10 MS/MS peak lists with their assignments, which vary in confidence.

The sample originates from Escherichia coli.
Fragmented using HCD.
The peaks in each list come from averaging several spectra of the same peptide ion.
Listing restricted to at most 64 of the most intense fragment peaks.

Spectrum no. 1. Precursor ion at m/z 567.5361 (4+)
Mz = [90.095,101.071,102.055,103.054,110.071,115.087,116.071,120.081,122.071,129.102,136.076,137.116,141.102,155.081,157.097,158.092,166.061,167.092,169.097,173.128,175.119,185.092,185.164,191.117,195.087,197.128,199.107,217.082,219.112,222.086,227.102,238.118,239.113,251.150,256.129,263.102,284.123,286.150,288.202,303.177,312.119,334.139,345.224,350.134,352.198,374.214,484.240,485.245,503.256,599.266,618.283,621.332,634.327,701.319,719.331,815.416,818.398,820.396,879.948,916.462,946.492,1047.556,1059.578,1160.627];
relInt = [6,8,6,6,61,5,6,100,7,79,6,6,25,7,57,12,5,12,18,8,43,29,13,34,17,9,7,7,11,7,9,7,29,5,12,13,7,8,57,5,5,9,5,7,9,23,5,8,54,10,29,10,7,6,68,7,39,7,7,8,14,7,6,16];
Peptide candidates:
#1 SPA(+42.05)FDSIM(+15.99)AETLKVTDEAQR [0.99]
Modified residues: trimethylation on A3 and oxidation on M8 | Molecular formula: C97H159N25O35S | Intensity explained: 49% | Organism: Escherichia coli
Matched peaks:
| m/z | ion |
|---|---|
| 120.081 | Imm-F |
| 719.331 | y6 |
| 157.097 | a2 |
| 503.256 | y4 |
| 175.119 | y1 |
| 818.398 | y7 |
| 185.092 | b2 |
| 618.283 | y5 |
| 374.214 | y3 |
| 1160.627 | y10 |
| 946.492 | y8 |
| 263.102 | int. FD |
| 158.092 | y1-NH3 |
| 485.245 | y4-H2O |
| 101.071 | Imm-Q |
| 286.150 | y2-NH3 |
| 217.082 | int. TD |
| 350.134 | int. FDS |
| 701.319 | y6-H2O |
| 1059.578 | y9 |
| 102.055 | Imm-E |
| 303.177 | y2 |

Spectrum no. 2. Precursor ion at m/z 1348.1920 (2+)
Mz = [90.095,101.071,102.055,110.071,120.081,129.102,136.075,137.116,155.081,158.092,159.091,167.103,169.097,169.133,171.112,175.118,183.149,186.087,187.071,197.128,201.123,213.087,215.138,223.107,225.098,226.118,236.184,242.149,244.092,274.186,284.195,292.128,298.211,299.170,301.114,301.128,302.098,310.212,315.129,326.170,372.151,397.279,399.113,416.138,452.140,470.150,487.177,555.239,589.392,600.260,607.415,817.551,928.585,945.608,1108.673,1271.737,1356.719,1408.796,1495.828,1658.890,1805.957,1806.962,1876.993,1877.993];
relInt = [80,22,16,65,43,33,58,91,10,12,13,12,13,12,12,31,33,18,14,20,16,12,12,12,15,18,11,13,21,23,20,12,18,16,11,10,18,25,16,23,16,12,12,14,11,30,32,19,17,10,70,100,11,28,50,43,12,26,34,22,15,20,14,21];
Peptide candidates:
#1 VK(+0.98)N(+0.98)GENALAFYSHYYQ(+0.98)PLPLVLR [0.30]
#2 VK(+0.98)N(+0.98)GEN(+0.98)ALAFYSHYYQPLPLVLR [0.20]
#3 LQIPM(+15.99)QIYSADGELIAQYGEKRR [0.10]
#4 VK(+0.98)NGEN(+0.98)ALAFYSHYYQ(+0.98)PLPLVLR [0.05]
#5 other [0.35]
Matched peaks, assuming the first:
| m/z | ion |
|---|---|
| 110.071 | Imm-H |
| 136.075 | Imm-Y |
| 120.081 | Imm-F |
| 175.118 | y1 |
| 326.170 | b3-H2O |
| 102.055 | Imm-E |
| 158.092 | y1-NH3 |

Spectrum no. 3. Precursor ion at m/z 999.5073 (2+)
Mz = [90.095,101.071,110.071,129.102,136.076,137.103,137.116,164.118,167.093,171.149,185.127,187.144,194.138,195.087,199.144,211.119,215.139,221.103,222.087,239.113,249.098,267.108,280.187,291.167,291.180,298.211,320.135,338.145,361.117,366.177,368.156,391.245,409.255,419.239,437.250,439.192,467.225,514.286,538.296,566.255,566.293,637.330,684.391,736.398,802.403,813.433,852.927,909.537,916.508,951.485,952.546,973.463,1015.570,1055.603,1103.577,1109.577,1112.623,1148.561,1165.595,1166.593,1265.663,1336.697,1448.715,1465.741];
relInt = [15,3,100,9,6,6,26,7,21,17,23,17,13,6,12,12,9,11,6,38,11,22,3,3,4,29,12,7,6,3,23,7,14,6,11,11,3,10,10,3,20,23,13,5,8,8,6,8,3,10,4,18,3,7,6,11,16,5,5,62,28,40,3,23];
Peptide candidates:
#1 VVTHEAVGK(+57.02)C(+57.02)EAVSEIR(+57.02) [0.60]
#2 VVTHEAVGKC(+57.02)E(+57.02)AVSEIR(+57.02) [0.15]
#3 VVTHEAVGKC(+57.02)EAVSE(+57.02)IR(+57.02) [0.15]
Organism: Escherichia coli
Matched peaks, assuming the first:
| m/z | ion |
|---|---|
| 110.071 | Imm-H |
| 637.330 | b6 |
| 368.156 | int. THE |
| 566.293 | b5 |
| 171.149 | a2 |
| 409.255 | a4 |
| 320.135 | int. HEA-H2O |
| 199.144 | b2 |
| 439.192 | int. THEA |
| 437.250 | b4 |
| 538.296 | a5 |
| 338.145 | int. HEA |
| 419.239 | b4-H2O |
| 361.117 | int. C(+57.02)EA |
| 736.398 | b7 |
| 467.225 | int. VTHE |

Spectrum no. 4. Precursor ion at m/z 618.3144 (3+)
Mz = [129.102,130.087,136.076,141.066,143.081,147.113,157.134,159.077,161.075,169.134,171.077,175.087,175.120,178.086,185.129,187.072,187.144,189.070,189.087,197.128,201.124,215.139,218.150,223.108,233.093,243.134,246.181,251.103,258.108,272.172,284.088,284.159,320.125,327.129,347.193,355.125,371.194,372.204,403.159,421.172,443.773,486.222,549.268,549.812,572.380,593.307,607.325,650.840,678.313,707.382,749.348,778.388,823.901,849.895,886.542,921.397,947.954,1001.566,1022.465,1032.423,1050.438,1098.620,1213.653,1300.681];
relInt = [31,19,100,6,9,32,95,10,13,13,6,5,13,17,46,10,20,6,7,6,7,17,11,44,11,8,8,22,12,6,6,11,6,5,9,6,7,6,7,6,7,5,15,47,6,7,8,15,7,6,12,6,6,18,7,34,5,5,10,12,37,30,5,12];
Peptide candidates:
#1 YSSTISDPDTNVK(+71.04)QVK [0.60]
#2 other [0.40]
Matched peaks:
| m/z | ion |
|---|---|
| 136.076 | Imm-Y |
| 223.108 | a2 |
| 147.113 | y1 |
| 129.102 | y1-H2O |
| 251.103 | b2 |
| 130.087 | y1-NH3 |
| 233.093 | b2-H2O |
| 246.181 | y2 |
| 320.125 | b3-H2O |
| 421.172 | b4-H2O |

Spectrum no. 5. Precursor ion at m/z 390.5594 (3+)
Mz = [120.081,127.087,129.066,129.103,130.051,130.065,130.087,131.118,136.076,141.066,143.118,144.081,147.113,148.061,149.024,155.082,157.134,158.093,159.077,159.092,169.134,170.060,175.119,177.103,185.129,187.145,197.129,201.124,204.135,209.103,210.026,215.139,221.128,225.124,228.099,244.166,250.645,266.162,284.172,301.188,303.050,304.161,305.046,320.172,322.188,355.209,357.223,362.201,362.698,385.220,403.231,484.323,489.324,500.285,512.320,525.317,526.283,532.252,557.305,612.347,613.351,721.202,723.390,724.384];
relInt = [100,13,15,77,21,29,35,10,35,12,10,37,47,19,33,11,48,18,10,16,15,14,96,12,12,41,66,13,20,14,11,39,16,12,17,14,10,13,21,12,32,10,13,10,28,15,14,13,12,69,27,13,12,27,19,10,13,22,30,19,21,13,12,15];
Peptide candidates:
#1 RVEI(+14.02)TGPVER [0.99]
Modified residues: methylation on I4 | Molecular formula: C50H88N16O16 | Intensity explained: 28% | Organism: Escherichia coli
Matched peaks:
| m/z | ion |
|---|---|
| 120.081 | b2-NH3++ |
| 175.119 | y1 |
| 385.220 | b3 |
| 557.305 | y5 |
| 500.285 | y4 |
| 403.231 | y3 |
| 512.320 | b4 |
| 158.093 | y1-NH3 |
| 357.223 | a3 |
| 484.323 | a4 |
| 250.645 | y4++ |
| 304.161 | y2 |

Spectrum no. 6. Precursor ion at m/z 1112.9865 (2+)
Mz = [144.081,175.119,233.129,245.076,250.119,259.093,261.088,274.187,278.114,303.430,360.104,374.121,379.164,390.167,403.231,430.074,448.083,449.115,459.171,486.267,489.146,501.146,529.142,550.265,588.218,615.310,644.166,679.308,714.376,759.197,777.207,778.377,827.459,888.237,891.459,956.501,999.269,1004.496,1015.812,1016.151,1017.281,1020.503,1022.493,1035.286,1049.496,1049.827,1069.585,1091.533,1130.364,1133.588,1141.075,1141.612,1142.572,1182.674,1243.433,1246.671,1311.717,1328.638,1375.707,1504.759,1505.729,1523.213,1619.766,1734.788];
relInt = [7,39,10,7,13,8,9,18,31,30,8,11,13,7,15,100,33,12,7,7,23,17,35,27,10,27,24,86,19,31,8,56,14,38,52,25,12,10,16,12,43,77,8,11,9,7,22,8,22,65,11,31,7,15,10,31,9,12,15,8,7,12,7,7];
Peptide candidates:
#1 (+42.01)-CDMVDDEELLELVEM(+15.99)EVR [0.99]
Modified residues: acetylation on the N-terminus and oxidation on M15 | Molecular formula: C91H149N21O37S3 | Intensity explained: 49%
Matched peaks:
| m/z | ion |
|---|---|
| 679.308 | y5 |
| 1020.503 | y8 |
| 1133.588 | y9 |
| 778.377 | y6 |
| 891.459 | y7 |
| 175.119 | y1 |
| 1246.671 | y10 |
| 615.310 | y5-CH4SO |
| 550.265 | y4 |
| 956.501 | y8-CH4SO |
| 489.146 | int. DDEE |
| 1069.585 | y9-CH4SO |
| 714.376 | y6-CH4SO |
| 274.187 | y2 |
| 1375.707 | y11 |
| 403.231 | y3 |
| 1182.674 | y10-CH4SO |
| 827.459 | y7-CH4SO |
| 374.121 | int. DEE |
| 1311.717 | y11-CH4SO |
| 360.104 | int. DDE |
| 1504.759 | y12 |
| 459.171 | int. VDDE |
| 486.267 | y4-CH4SO |

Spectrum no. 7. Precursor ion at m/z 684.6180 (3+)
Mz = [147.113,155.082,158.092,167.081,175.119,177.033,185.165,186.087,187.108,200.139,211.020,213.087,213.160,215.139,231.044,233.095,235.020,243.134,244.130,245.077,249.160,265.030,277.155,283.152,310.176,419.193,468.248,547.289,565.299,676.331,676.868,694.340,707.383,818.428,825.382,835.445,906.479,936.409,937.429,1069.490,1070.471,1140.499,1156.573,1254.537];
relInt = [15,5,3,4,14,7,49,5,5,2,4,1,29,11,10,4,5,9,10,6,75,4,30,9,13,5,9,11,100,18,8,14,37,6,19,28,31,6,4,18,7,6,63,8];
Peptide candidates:
#1 YLLC(+305.07)NADEMEPGTYK [0.99]
Modified residues: glutathionylation on C4 | Molecular formula: C86H130N20O32S3 | Intensity explained: 49% | Organism: Escherichia coli
Matched peaks:
| m/z | ion |
|---|---|
| 565.299 | y5 |
| 249.160 | a2 |
| 277.155 | b2 |
| 825.382 | y7 |
| 676.331 | y6-H2O |
| 147.113 | y1 |
| 694.340 | y6 |
| 310.176 | y2 |
| 547.289 | y5-H2O |
| 468.248 | y4 |
| 283.152 | y5++ |
| 1254.537 | y11 |
| 1140.499 | y10 |
| 936.409 | y8-H2O |
| 245.077 | int. DE |
| 419.193 | int. PGTY |
| 155.082 | int. PG |
| 186.087 | int. NA |
| 158.092 | int. NA-CO |

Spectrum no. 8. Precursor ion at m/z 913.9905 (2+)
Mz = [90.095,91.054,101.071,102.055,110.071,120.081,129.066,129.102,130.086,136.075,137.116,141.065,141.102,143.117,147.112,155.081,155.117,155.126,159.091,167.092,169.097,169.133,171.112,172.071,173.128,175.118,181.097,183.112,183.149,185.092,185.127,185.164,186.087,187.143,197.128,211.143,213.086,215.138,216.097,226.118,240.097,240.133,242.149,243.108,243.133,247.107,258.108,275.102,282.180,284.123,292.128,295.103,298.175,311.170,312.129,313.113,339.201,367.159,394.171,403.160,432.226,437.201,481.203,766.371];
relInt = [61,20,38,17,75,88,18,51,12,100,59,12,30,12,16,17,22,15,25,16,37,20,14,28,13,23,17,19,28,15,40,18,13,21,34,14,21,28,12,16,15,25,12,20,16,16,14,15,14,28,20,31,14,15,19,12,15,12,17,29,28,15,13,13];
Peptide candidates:
#1 GNASVLPADNTLATVTFK(+8.01) [0.60]
#2 QLMTMPPGVAAVTAARGR [0.05]
#3 other [0.35]
Matched peaks, assuming the first:
| m/z | ion |
|---|---|
| 120.081 | Imm-F |
| 137.116 | y1-H2O |
| 172.071 | b2 |
| 243.108 | b3 |
| 312.129 | b4-H2O |
| 155.126 | y1 |
| 313.113 | b4-NH3 |

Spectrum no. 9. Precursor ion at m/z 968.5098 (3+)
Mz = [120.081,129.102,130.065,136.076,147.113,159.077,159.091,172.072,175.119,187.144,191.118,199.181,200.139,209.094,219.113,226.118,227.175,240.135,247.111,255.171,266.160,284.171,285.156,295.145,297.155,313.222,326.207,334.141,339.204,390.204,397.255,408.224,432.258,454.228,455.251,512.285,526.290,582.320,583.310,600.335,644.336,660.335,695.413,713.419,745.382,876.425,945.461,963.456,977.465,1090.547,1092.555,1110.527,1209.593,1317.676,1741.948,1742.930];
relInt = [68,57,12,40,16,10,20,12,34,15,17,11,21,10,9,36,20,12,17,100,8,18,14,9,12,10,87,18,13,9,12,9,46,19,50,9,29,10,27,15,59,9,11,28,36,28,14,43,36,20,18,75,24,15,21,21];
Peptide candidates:
#1 LLAEAGY(+28.99)TADKPLTINLLYNTSDLHK [0.90]
Modified residues: nitrosylation on Y7 | Molecular formula: C130H207N33O42 | Intensity explained: 21% | Organism: Escherichia coli
Matched peaks:
| m/z | ion |
|---|---|
| 129.102 | y1-H2O |
| 136.076 | Imm-Y |
| 977.465 | y8 |
| 1741.948 | y15 |
| 1742.930 | y15 iso1 |
| 227.175 | b2 |
| 1090.547 | y9 |
| 284.171 | y2 |
| 147.113 | y1 |
| 1317.676 | y11 |
| 397.255 | y3 |
| 199.181 | a2 |
| 512.285 | y4 |
| 266.160 | y2-H2O |

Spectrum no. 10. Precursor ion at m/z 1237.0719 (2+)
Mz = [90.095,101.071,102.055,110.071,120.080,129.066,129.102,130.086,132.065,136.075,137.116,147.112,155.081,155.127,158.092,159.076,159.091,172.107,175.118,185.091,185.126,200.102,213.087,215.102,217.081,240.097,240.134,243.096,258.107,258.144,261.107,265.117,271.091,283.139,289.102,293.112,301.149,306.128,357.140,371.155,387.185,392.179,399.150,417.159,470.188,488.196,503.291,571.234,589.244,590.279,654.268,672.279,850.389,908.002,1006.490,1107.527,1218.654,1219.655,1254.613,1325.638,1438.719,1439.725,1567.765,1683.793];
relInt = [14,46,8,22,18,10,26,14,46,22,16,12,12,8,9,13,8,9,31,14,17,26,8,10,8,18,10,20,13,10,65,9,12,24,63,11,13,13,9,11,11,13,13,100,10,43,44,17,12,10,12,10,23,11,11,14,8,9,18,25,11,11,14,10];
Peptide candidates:
#1 (+58.01)-TEQATTTDELAFTRPYGEQEK [0.99]
Modified residues: carboxymethylation on the N-terminus | Molecular formula: C105H161N27O42 | Intensity explained: 69% | Organism: Escherichia coli
Matched peaks:
| m/z | ion |
|---|---|
| 417.159 | b3 |
| 261.107 | a2 |
| 289.102 | b2 |
| 132.065 | a1 |
| 101.071 | Imm-Q |
| 488.196 | b4 |
| 129.102 | y1-H2O |
| 200.102 | int. QA |
| 1325.638 | y11 |
| 283.139 | int. QAT-H2O |
| 850.389 | y7 |
| 136.075 | Imm-Y |
| 1254.613 | y10 |
| 120.080 | Imm-F |
| 240.097 | int. EQ-H2O |
| 185.126 | int. LA |
| 571.234 | b5-H2O |
| 1107.527 | y9 |
| 1567.765 | y13 |
| 130.086 | y1-NH3 |
| 301.149 | int. QAT |
| 258.107 | int. EQ |
| 399.150 | b3-H2O |
| 147.112 | y1 |
| 271.091 | b2-H2O |
| 589.244 | b5 |
| 387.185 | y3-NH3 |
| 1439.725 | y12 iso1 |
| 1006.490 | y8 |
| 1438.719 | y12 |
| 590.279 | y5 |
| 672.279 | b6-H2O |
| 470.188 | b4-H2O |
| 258.144 | y2-H2O |
| 172.107 | int. QA-CO |
| 102.055 | Imm-E |
| 217.081 | int. TD |